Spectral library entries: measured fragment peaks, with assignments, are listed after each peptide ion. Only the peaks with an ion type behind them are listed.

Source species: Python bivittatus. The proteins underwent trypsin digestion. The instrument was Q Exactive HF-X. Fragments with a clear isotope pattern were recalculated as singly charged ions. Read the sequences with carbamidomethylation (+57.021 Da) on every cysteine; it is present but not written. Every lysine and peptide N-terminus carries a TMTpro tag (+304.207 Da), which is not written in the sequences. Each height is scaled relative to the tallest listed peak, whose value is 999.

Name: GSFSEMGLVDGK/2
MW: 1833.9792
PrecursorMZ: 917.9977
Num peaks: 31
305.214 126 cleaved tag
362.236 87 b1
421.273 21 a2
449.268 74 b2
451.320 127 y1
508.342 500 y2
568.343 45 a3
596.337 89 b3
623.370 217 y3
683.369 67 b4
722.437 126 y4
784.417 47 a5
794.401 18 b5-H2O
812.411 213 b5
835.521 38 y5
892.549 120 y6
915.457 25 a6
943.452 140 b6
1000.473 182 b7
1023.583 104 y7
1085.562 63 a8
1113.557 203 b8
1152.626 38 y8
1212.627 135 b9
1239.657 55 y9
1309.637 15 b10-H2O
1327.653 302 b10
1384.678 28 b11
1386.727 28 y10
1473.756 23 y11
1834.991 999 precursor
Confidence in the match: firm

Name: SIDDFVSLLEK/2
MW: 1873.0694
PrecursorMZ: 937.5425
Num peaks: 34
120.081 77 imm F
201.124 17 internal SL
305.215 142 cleaved tag
364.252 27 a1
392.246 124 b1
451.320 347 y1
477.336 23 a2
487.320 22 b2-H2O
505.331 64 b2
562.353 25 y2-H2O
580.363 192 y2
620.357 157 b3
693.446 149 y3
735.384 324 b4
806.531 85 y4
854.458 40 a5
882.453 245 b5
893.563 230 y5
953.529 31 a6
981.521 258 b6
992.633 92 y6
1040.558 15 a7
1050.543 116 b7-H2O
1068.555 142 b7
1139.701 157 y7
1153.645 20 a8
1163.628 142 b8-H2O
1181.635 116 b8
1254.727 92 y8
1294.725 119 b9
1369.756 38 y9
1423.769 109 b10
1482.834 28 y10
1874.078 999 precursor
Confidence in the match: firm

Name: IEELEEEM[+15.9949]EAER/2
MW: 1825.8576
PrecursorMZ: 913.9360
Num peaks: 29
158.092 37 y1-NH3
175.119 331 y1
305.214 127 cleaved tag
358.173 46 y3-NH3
375.199 173 y3
390.303 138 a1
418.298 303 b1
504.241 50 y4
547.341 128 b2
587.278 124 y5-CH4SO
651.277 44 y5
676.384 158 b3
716.321 90 y6-CH4SO
780.320 33 y6
789.468 128 b4
845.363 105 y7-CH4SO
909.362 38 y7
918.510 190 b5
974.406 53 y8-CH4SO
1047.552 156 b6
1087.490 108 y9-CH4SO
1148.600 39 a7
1176.595 123 b7
1216.533 98 y10-CH4SO
1259.632 39 b8-CH4SO
1345.575 205 y11-CH4SO
1388.676 55 b9-CH4SO
1409.574 56 y11
1826.864 999 precursor
Confidence in the match: firm

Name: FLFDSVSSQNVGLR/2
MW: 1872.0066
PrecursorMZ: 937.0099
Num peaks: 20
120.081 311 imm F
158.092 76 y1-NH3
175.119 370 y1
288.203 88 y2
305.214 503 cleaved tag
345.224 58 y3
424.288 152 a1
452.283 513 b1
537.373 55 a2
565.367 283 b2
712.436 101 b3
773.426 57 y7
827.463 248 b4
860.459 147 y8
928.505 92 precursor-NH3^2
995.550 49 b6-H2O
1013.561 101 b6
1046.559 999 y10
1161.585 178 y11
1421.738 409 y13
Confidence in the match: firm

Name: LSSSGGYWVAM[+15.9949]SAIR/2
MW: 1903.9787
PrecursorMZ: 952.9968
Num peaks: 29
136.076 88 imm Y
159.092 204 imm W
175.119 564 y1
271.176 89 y2-NH3
305.214 502 cleaved tag
359.240 178 y3
390.303 421 a1
418.298 999 b1
429.246 104 y4-NH3
446.272 180 y4
505.330 278 b2
529.309 84 y5-CH4SO
592.362 132 b3
600.346 176 y6-CH4SO
679.396 159 b4
699.416 86 y7-CH4SO
736.416 93 b5
793.436 165 b6
928.506 283 a7
949.492 103 y8
956.501 283 b7
957.504 299 b7 isotope
1114.584 178 a8
1142.581 446 b8
1162.602 208 y11-CH4SO
1213.654 152 a9
1241.648 373 b9
1312.689 180 b10
1336.664 316 y13-CH4SO
Confidence in the match: firm

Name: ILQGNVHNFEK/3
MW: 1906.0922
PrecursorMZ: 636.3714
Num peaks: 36
110.072 999 imm H
120.081 32 imm F
172.072 26 internal GN
209.140 23 internal VH-CO
237.135 27 internal VH
242.150 31 internal LQ
252.109 126 internal HN
305.214 166 cleaved tag
390.303 110 a1
418.298 380 b1
451.320 310 y1
531.383 260 b2
562.352 44 y2-H2O
580.363 219 y2
659.441 216 b3
716.463 170 b4
727.431 294 y3
802.511 88 a5
824.451 69 y4-NH3
830.506 591 b5
841.474 336 y4
901.579 108 a6
929.574 410 b6
961.506 61 y5-NH3
978.533 260 y5
1038.638 51 a7
1066.633 153 b7
1152.682 27 a8
1163.651 26 b8-NH3
1180.675 166 b8
1248.663 29 y8
1327.745 36 b9
1359.697 30 y9-NH3
1456.782 36 b10
1489.807 45 y10
1907.101 109 precursor
Confidence in the match: firm